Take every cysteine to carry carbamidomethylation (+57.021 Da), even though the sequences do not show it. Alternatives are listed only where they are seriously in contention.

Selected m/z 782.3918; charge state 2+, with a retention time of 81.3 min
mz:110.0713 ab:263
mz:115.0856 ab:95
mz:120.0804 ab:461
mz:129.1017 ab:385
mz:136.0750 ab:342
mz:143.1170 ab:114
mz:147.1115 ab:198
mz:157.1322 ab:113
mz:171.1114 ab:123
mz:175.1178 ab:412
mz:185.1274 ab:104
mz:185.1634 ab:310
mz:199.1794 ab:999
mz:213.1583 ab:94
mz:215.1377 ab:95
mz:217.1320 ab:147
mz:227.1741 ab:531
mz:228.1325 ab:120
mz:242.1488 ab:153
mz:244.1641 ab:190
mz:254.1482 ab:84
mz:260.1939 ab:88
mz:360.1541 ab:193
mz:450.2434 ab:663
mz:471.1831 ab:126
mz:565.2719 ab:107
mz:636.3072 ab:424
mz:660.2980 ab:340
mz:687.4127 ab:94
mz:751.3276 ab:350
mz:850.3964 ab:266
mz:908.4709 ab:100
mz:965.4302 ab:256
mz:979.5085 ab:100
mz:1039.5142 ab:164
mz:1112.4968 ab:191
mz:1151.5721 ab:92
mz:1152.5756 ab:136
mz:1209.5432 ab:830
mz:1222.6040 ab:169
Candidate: LLQPFDVDADGAFR
Estimated probability: 99%
Other possibilities: none found
Modifications: none | Calculated monoisotopic mass: 1562.7729 Da | Share of listed intensity explained: 62% | Cleavages seen: 10 of 13 | Neutral mass: 1562.769 Da
Labelled peaks:
175.1178 y1 +R
450.2434 y4 +GAF
565.2719 y5 +D
636.3072 y6 +A
751.3276 y7 +D
850.3964 y8 +V
965.4302 y9 +D
1112.4968 y10 +F
1209.5432 y11 +P
227.1741 b2 +LL
660.2980 y12-H2O 2+
199.1794 a2
242.1488 internal LQ
360.1541 internal PFD
120.0804 F immonium

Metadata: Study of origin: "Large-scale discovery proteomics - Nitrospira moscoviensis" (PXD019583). Species sampled: Nitrospira moscoviensis. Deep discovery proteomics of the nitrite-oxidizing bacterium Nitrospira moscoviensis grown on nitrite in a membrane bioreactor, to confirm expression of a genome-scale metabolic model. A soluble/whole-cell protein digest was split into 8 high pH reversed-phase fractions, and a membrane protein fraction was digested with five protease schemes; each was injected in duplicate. Sample conditions: run type: fraction series; strain: M-1; genome: NZ_CP011801.1; material: cells; medium: NOB mineral salts medium with nitrite; setting: membrane bioreactor, steady state; extract: soluble protein fraction, high pH reversed-phase fractionated; fraction: high pH fraction 6. The sample was digested using trypsin. Instrument: Q Exactive.